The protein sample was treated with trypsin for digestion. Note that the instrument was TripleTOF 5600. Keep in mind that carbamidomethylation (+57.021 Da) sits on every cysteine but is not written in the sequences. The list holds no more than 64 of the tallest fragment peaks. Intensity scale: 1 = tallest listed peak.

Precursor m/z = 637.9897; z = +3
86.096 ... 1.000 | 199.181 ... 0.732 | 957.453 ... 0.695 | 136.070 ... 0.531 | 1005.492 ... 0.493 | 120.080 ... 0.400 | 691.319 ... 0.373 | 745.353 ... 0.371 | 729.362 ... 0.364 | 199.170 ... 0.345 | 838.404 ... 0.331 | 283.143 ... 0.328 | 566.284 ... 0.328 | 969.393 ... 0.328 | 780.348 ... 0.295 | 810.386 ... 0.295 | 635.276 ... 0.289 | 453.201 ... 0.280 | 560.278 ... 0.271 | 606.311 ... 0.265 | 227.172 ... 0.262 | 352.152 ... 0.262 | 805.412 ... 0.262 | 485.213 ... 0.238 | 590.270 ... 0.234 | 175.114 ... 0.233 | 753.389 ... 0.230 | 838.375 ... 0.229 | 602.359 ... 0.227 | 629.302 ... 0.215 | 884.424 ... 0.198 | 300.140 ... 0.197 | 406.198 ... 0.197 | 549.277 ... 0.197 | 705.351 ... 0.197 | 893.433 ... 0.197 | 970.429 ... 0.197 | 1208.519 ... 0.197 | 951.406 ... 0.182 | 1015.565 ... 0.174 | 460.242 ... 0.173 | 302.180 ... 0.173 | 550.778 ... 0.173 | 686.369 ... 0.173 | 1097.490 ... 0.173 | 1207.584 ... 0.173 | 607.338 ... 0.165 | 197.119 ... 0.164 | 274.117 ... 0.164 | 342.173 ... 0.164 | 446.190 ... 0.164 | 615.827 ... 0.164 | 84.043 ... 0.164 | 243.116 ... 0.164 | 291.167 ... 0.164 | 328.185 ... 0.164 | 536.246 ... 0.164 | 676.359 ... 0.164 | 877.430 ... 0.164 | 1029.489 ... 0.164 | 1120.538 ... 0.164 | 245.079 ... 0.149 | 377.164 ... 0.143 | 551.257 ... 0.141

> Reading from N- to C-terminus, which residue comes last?
Lysine, K.

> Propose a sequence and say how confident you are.
LIPVPANSYFGFSIDSGK (high, 90%)

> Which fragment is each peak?
86.096: immonium L/I | 120.080: immonium F | 199.181: a2 | 227.172: b2 | 283.143: PAN internal | 291.167: y3 | 406.198: y4 | 606.311: y6 | 745.353: y14++ | 753.389: y7 | 810.386: y8 | 957.453: y9 | 1120.538: y10 | 1207.584: y11